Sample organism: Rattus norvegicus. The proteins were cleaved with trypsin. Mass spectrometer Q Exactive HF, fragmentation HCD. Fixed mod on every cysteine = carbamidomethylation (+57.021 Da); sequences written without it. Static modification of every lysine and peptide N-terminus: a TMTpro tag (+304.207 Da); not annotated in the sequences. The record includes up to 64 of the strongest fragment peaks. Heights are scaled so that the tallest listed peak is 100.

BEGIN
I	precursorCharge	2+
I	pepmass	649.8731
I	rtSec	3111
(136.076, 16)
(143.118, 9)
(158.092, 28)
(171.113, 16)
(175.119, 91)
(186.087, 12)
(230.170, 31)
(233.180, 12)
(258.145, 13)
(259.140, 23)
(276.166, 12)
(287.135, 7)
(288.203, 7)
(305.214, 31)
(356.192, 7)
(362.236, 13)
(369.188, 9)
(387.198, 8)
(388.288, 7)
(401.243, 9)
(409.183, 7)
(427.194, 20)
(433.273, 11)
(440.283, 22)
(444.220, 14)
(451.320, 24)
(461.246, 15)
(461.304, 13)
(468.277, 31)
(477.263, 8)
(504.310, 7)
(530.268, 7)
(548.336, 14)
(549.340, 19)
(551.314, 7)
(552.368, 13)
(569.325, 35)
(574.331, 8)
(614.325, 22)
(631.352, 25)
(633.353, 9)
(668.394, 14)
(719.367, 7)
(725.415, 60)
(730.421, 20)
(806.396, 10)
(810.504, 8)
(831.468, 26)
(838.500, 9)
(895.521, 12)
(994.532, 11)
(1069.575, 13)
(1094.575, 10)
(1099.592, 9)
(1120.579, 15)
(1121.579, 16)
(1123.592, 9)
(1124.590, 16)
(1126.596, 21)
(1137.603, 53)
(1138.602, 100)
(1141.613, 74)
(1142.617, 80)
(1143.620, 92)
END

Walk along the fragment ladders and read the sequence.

The 2+ precursor at m/z 649.8731 corresponds to a neutral mass of 1297.732 Da.

y fragments, read from the C-terminus, starting with one water and one proton (19.018):
y1 175.119: +156.101 = R
y2 276.166: +101.047 = T
y4 461.246: +185.080 = a gap (could be A + N, or G + Q, in either order)
y5 574.331: +113.085 = L/I
y6 631.352: +57.021 = G
y7 730.421: +99.069 = V
y8 831.468: +101.047 = T
What remains between the final y ion and the whole peptide (MH+)? 467.27 = Y with the terminal +304.21

b series, N-terminal residue first, counted from a proton (1.007):
b1 468.277: +467.270 = Y with the terminal +304.21
b2 569.325: +101.048 = T
b3 668.394: +99.069 = V
b4 725.415: +57.021 = G
b5 838.500: +113.085 = L/I
b6 895.521: +57.021 = G
Step from the final b ion to the whole peptide (MH+ - H2O): 385.21 = residues not identified by this step

From b 895.521, y 276.166 and the neutral mass: 128.06 = Q

The spectrum matches YTVGLGQTR, whose calculated mass is 1297.731 Da. These steps cannot tell L from I.

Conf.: 99%
What each peak is:
imm(Y): 136.076
y1-NH3: 158.092
y1: 175.119
internal-TVG: 258.145
y2-NH3: 259.140
y2: 276.166
internal-GQT: 287.135
cleaved tag: 305.214
internal-GLGQ: 356.192
y3-NH3: 387.198
a1: 440.283
y4-NH3: 444.220
y4: 461.246
b1: 468.277
b2-H2O: 551.314
b2: 569.325
y5: 574.331
y6-NH3: 614.325
y6: 631.352
b3: 668.394
b4: 725.415
y7: 730.421
a5: 810.504
y8: 831.468
b5: 838.500
b6: 895.521